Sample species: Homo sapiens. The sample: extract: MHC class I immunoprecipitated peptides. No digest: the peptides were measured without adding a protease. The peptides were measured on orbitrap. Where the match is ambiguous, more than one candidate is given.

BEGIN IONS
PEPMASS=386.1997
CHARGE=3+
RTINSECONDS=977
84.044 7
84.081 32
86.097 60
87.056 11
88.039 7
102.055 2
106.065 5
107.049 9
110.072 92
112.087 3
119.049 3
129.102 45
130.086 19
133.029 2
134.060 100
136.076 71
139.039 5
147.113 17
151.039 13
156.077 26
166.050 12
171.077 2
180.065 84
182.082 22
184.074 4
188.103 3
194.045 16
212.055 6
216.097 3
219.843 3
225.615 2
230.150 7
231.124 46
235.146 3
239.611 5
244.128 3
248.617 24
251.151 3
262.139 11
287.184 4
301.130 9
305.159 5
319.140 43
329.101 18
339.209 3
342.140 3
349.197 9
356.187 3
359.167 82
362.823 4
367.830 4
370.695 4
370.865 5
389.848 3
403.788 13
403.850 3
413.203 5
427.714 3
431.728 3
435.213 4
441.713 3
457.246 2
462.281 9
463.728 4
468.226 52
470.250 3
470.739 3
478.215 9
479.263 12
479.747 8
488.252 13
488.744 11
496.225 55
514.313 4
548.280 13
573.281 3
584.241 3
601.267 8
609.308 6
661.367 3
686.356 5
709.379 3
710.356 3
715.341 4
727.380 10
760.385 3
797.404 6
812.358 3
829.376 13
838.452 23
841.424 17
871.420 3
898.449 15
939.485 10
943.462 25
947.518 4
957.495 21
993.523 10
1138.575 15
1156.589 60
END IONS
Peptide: RSDHLTKHY
Probability: 99%
PTMs: none
Molecular formula: C50H77N17O15
Mass error: -1.1 ppm
Matched intensity: 45%
Bond coverage: 6 of 8
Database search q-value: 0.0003
Protein match: Transcription factor Sp2 (SP2, Q02086)
Residues: 596-604
Protein's organism: Homo sapiens
Neutral mass: 1155.577 Da
Stretches of unproven order: R1-D3
Interpreted peaks: K-NH3 immonium = 84.081, L/I immonium = 86.097, D immonium = 88.039, H immonium = 110.072, R-NH3 immonium = 112.087, Y immonium = 136.076, y1 = 182.082, b4-H2O++ = 239.611, b4++ = 248.617, y2-H2O = 301.130, b5++ = 305.159, y2 = 319.140, b3-NH3 = 342.140, b3 = 359.167, b4-H2O = 478.215, b8-NH3++ = 479.747, b8++ = 488.252, b4 = 496.225, y4 = 548.280, b5 = 609.308, y5 = 661.367, b6 = 710.356, b7 = 838.452, b8-H2O = 957.495, precursor = 1156.589